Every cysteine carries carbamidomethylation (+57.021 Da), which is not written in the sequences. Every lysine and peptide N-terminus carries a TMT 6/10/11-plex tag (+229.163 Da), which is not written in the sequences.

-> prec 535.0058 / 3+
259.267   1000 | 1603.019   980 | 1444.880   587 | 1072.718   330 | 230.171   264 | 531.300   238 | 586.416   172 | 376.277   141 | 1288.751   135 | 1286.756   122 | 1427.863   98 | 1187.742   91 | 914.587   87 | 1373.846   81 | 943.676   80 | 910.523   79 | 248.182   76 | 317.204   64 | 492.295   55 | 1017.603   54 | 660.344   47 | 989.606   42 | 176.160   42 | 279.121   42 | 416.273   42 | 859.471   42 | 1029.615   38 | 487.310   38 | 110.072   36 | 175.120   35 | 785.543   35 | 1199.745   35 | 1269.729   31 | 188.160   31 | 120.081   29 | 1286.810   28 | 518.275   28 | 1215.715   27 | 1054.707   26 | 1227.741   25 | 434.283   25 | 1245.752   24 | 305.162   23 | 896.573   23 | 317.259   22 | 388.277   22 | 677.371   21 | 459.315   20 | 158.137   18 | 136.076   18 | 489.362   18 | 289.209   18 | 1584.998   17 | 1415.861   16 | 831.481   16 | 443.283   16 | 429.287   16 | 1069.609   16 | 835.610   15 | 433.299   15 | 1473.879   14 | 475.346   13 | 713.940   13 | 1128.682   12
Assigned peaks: 376.277 = y1 | 489.362 = y2 | 586.416 = y3 | 943.676 = y4 | 1072.718 = y5 | 1187.742 = y6 | 1286.810 = y7 | 317.204 = b1 | 416.273 = b2 | 531.300 = b3 | 660.344 = b4 | 1017.603 = b5 | 1227.741 = b7 | 1054.707 = y5-H2O | 289.209 = a1 | 388.277 = a2 | 989.606 = a5 | 1199.745 = a7 | 1603.019 = p | 230.171 = cleaved tag
Shortlist:
1. SVDEKPIK (prob. 99%)
Modifications: only the fixed ones
Mass error: -0.3 ppm
Cleavages seen: 7 of 7
Precursor neutral mass: 1601.996 Da

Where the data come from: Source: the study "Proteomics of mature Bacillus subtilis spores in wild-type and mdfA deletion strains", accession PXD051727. Taxon: Bacillus subtilis PY79. The study asks how metabolic differentiation during sporulation, which depends on the mdfA (yjbA) gene, affects the proteome of mature Bacillus subtilis spores. Wild-type and mdfA deletion spores were labelled with two TMT10plex tags (129C and 130N), combined, and split into eight high-pH reversed-phase fractions. Spores lysed in 8 M urea, reduced with TCEP, alkylated with chloroacetamide, digested with LysC and trypsin, C18 desalted, TMT10plex labelled, high-pH reversed-phase fractionated into 8 fractions; nano-UPLC C18 with Orbitrap Fusion Lumos HCD data-dependent acquisition. The sample: strain: PY79; material: mature spores; extract: high pH reversed-phase peptide fraction; fraction: 4. The sample was digested using trypsin.